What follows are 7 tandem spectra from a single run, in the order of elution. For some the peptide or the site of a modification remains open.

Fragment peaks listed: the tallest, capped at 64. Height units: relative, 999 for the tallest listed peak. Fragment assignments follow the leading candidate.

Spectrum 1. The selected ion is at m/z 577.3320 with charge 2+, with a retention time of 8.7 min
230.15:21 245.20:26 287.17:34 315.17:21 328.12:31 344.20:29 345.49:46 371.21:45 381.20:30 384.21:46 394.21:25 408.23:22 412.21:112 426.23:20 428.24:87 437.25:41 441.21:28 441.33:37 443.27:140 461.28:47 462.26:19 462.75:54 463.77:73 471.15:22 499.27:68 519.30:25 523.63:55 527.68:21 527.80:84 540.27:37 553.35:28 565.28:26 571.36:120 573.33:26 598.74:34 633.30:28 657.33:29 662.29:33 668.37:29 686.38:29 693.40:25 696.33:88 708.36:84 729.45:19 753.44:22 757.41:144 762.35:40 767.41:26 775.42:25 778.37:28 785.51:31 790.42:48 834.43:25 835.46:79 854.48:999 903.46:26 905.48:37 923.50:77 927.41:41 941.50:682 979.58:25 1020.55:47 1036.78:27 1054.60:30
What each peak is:
| m/z | ion |
|---|---|
| 443.27 | y4+ |
| 571.36 | y5+ |
| 686.38 | y6+ |
| 757.41 | y7+ |
| 854.48 | y8+ |
| 941.50 | y9+ |
| 1054.60 | y10+ |
| 527.80 | y10++ |
| 553.35 | y5-H2O+ |
| 668.37 | y6-H2O+ |
| 923.50 | y9-H2O+ |
| 462.26 | y9-H2O++ |
| 462.75 | y9-NH3++ |
| 693.40 | b7-H2O+ |
Proposed peptides:
1. VLSPADKT(-h2o)NVK | 80%

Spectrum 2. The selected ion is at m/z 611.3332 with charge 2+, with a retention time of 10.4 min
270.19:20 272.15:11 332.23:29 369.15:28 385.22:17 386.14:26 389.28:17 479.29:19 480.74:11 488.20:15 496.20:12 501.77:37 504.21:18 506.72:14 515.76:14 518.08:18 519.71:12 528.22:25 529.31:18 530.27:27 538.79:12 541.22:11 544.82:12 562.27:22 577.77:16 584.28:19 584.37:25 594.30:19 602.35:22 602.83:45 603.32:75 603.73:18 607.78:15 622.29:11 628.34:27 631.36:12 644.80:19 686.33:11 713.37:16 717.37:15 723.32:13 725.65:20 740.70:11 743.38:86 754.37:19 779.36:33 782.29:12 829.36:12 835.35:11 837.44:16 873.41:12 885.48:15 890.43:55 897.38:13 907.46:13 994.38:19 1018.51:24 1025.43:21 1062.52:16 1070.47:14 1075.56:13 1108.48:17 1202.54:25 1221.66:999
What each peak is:
| m/z | ion |
|---|---|
| 332.23 | y2+ |
| 479.29 | y3+ |
| 837.44 | y7+ |
| 385.22 | b3+ |
| 628.34 | b6+ |
| 743.38 | b7+ |
| 890.43 | b8+ |
| 1075.56 | b9+ |
| 873.41 | b8-NH3+ |
| 602.83 | prec-NH3++ |
| 1221.66 | prec+ |
Proposed peptides:
1. RLDGSVDFK(cam)K | 40%

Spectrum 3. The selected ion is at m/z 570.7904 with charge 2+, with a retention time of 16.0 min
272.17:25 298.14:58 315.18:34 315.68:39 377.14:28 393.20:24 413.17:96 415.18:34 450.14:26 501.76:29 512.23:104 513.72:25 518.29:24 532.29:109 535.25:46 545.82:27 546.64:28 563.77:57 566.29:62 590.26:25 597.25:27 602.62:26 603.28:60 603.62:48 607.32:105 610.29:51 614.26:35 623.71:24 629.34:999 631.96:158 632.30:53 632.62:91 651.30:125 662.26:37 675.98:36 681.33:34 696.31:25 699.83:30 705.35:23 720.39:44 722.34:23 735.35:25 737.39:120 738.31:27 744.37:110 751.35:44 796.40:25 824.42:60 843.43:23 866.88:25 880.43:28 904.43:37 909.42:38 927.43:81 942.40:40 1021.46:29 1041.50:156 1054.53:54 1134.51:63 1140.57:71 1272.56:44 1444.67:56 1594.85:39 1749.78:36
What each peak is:
| m/z | ion |
|---|---|
| 272.17 | y2+ |
| 532.29 | y4+ |
| 629.34 | y5+ |
| 315.18 | y5++ |
| 744.37 | y6+ |
| 843.43 | y7+ |
| 1041.50 | y9+ |
| 298.14 | b3+ |
| 512.23 | b5+ |
| 1140.57 | prec+ |
| 413.17 | int(DT(-h2o)VD) |
Proposed peptides:
1. VDT(-h2o)VDPPYPR | 55%
2. VD(-h2o)TVDPPYPR | 35%
The doubt is over which residue is modified.
Protein: Vitronectin (VTN, P04004)

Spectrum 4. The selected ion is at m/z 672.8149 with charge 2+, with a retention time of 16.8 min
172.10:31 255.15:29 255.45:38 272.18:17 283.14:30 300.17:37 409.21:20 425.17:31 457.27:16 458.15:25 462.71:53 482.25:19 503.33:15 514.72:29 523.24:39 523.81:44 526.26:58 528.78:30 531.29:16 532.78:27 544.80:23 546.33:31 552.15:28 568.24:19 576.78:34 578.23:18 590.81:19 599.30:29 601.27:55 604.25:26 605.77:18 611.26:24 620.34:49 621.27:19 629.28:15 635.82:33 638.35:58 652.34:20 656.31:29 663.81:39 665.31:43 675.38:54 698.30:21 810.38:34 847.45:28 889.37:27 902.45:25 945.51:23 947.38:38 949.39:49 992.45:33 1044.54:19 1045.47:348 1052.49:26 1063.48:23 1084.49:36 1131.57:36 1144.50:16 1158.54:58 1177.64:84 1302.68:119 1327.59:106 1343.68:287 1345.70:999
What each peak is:
| m/z | ion |
|---|---|
| 629.28 | y4+ |
| 889.37 | y6+ |
| 1045.47 | y8+ |
| 523.24 | y8++ |
| 1158.54 | y9+ |
| 300.17 | b2+ |
| 514.72 | y8-NH3++ |
| 272.18 | a2+ |
| 663.81 | prec-H2O++ |
Proposed peptides:
1. WLVGEMH(cam)C(cam)QK | 25%

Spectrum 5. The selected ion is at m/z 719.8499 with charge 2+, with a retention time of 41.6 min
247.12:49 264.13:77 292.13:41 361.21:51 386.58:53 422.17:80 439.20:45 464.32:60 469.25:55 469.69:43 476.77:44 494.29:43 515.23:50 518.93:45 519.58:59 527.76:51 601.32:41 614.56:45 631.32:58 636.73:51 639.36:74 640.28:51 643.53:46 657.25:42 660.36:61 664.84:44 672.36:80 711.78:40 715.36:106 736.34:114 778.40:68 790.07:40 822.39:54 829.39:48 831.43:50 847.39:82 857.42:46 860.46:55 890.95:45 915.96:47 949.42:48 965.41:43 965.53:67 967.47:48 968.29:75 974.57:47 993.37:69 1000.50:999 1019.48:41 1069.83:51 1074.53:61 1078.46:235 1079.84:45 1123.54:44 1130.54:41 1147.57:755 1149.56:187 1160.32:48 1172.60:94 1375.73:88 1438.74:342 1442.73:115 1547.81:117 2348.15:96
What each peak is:
| m/z | ion |
|---|---|
| 660.36 | y4+ |
| 1000.50 | y7+ |
| 1147.57 | y8+ |
| 292.13 | b2+ |
| 439.20 | b3+ |
| 965.41 | b7+ |
| 1130.54 | y8-NH3+ |
| 264.13 | a2+ |
Proposed peptides:
1. (cam)-SFFPENWLWR | 30%

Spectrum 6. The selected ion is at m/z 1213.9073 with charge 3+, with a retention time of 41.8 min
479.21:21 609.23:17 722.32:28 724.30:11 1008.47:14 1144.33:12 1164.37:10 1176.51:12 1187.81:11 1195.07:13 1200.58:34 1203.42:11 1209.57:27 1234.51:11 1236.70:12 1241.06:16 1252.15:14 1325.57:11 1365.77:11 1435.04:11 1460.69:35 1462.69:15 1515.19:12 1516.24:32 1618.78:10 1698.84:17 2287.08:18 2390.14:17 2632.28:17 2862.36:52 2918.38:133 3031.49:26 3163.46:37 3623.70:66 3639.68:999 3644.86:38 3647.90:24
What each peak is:
| m/z | ion |
|---|---|
| 1200.58 | y10+ |
| 1195.07 | y20++ |
| 2918.38 | y25+ |
| 3031.49 | y26+ |
| 1516.24 | y26++ |
| 609.23 | b5+ |
| 722.32 | b6+ |
| 1234.51 | b11-NH3+ |
| 3639.68 | prec+ |
Proposed peptides:
1. NEYAMIGNNMITC(cam)IN(deam)GIWTELPM(ox)C(cam)VATHQLK | 45%

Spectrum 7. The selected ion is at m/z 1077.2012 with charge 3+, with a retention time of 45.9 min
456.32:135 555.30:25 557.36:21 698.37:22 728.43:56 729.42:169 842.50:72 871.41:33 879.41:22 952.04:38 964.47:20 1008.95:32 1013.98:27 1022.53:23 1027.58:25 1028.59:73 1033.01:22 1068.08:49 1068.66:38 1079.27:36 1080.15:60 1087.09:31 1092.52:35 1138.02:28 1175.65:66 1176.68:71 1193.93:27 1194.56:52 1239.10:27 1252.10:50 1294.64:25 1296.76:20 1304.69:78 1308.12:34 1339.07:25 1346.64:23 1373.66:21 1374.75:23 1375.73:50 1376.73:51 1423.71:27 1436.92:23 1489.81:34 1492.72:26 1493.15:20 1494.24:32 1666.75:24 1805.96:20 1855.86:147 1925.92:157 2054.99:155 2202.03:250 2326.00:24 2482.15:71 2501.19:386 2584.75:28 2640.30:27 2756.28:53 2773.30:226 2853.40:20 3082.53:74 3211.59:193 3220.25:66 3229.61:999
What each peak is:
| m/z | ion |
|---|---|
| 456.32 | y4+ |
| 557.36 | y5+ |
| 729.42 | y7+ |
| 842.50 | y8+ |
| 1028.59 | y9+ |
| 1175.65 | y10+ |
| 1304.69 | y11+ |
| 1375.73 | y12+ |
| 3082.53 | y28+ |
| 1294.64 | b11+ |
| 871.41 | b16++ |
| 1925.92 | b18+ |
| 2054.99 | b19+ |
| 2202.03 | b20+ |
| 1194.56 | b21++ |
| 2501.19 | b22+ |
| 1492.72 | b27++ |
| 1666.75 | b15-H2O+ |
| 1092.52 | b20-H2O++ |
| 2756.28 | b25-H2O+ |
| 3229.61 | prec+ |
| 1376.73 | y12+ M+1 |
Proposed peptides:
1. FPAPVHIC(cam)VSWESSSGIAEFWIN(deam)GTPLVK | 85%
PTMs: carbamidomethylation on C8 and deamidation on N23; Bonds covered: 12 of 28; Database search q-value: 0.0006; Protein: Serum amyloid P-component (APCS, P02743)

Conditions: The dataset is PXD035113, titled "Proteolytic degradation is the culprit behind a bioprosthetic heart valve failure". The sample comes from Homo sapiens. The protease here was trypsin. The mass spectrometer used for acquisition was maXis.